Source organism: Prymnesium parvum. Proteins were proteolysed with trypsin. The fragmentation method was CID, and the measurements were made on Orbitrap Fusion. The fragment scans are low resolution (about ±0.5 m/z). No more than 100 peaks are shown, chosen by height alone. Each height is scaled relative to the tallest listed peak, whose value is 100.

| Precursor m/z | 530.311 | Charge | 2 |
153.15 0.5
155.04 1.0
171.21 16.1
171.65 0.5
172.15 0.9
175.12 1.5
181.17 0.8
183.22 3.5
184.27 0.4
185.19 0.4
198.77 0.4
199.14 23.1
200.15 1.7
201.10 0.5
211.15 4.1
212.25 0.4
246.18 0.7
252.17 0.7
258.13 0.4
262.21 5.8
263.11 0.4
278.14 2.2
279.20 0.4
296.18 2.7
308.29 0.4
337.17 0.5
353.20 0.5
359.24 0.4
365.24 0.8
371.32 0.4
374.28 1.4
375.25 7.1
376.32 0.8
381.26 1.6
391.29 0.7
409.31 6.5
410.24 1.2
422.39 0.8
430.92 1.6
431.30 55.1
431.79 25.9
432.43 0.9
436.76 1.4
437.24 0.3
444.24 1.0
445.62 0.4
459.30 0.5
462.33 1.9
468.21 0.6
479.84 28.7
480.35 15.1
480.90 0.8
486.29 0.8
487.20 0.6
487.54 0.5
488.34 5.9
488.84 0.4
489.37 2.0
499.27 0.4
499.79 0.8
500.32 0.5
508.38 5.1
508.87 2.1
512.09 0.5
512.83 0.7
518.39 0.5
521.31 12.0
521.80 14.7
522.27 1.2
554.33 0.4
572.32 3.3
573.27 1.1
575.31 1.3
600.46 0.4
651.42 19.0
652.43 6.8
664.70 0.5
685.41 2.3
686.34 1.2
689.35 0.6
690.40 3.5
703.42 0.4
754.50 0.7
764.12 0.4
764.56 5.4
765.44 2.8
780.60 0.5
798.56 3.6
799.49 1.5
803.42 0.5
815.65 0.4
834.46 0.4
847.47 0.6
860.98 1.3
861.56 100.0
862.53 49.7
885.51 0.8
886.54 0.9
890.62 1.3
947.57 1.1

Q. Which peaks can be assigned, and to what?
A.
* 262.21 = y2
* 375.25 = y3
* 488.34 = y4
* 651.42 = y5
* 764.56 = y6
* 861.56 = y7
* 431.30 = y7 2+
* 479.84 = y8 2+
* 199.14 = b2
* 296.18 = b3
* 409.31 = b4
* 572.32 = b5
* 685.41 = b6
* 798.56 = b7
* 278.14 = b3-H2O
* 171.21 = a2
* 521.31 = precursor-H2O 2+
* 376.32 = y3 M+1
* 410.24 = b4 M+1
* 573.27 = b5 M+1
* 652.43 = y5 M+1
* 686.34 = b6 M+1
* 765.44 = y6 M+1
* 799.49 = b7 M+1
* 862.53 = y7 M+1

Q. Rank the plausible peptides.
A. TPPIYLLSR [confident]

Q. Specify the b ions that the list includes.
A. b2, b3, b4, b5, b6 and b7.

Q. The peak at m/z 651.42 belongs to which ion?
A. At m/z 651.42: y5, corresponding to the last 5 residues (YLLSR), charge 1+.

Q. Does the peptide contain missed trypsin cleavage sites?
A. No site was missed.

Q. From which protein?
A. Uncharacterized protein (AB1Y20_022613, A0AB34JHN5), residues 57 to 65.